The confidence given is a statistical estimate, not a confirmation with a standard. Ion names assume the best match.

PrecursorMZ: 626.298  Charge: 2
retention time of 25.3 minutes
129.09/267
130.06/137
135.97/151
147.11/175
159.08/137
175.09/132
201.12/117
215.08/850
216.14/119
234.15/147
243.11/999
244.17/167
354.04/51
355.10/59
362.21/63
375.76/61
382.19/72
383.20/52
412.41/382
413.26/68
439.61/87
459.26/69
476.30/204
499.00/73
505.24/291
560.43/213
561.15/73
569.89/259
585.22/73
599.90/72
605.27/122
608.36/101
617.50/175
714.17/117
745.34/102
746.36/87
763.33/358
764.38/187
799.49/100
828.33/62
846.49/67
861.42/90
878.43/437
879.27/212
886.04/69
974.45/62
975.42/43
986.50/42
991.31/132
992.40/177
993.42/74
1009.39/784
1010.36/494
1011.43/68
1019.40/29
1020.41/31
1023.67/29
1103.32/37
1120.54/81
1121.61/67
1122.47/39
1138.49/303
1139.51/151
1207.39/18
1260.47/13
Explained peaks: 147.11 [y1 +K], 234.15 [y2 +S], 362.21 [y4 +AG], 476.30 [y5 +N], 605.27 [y6 +E], 1009.39 [y9 +EM[Oxidation]K], 505.24 [y9++], 1138.49 [y10 +E], 569.89 [y10++], 243.11 [b2 +IE], 129.09 [y1-H2O], 459.26 [y5-NH3], 992.40 [y9-NH3], 1120.54 [y10-H2O], 354.04 [b3-H2O], 355.10 [b3-NH3], 215.08 [a2], 617.50 [precursor-H2O++], 993.42 [y9-NH3 isotope], 1010.36 [y9 isotope], 1121.61 [y10-H2O isotope], 1139.51 [y10 isotope]
Match: IEEM[Oxidation]KENAGSK
Reliability: weak
Next best: EIEM[Oxidation]KENAGSK (very weak)
Measured neutral mass: 1250.581 Da

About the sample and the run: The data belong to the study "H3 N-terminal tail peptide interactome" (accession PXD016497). Sample origin: Xenopus laevis. Digestion of the proteins employed trypsin. Data were collected with HCD fragmentation on Orbitrap Fusion. MS2 resolution: low (0.5 m/z tolerance).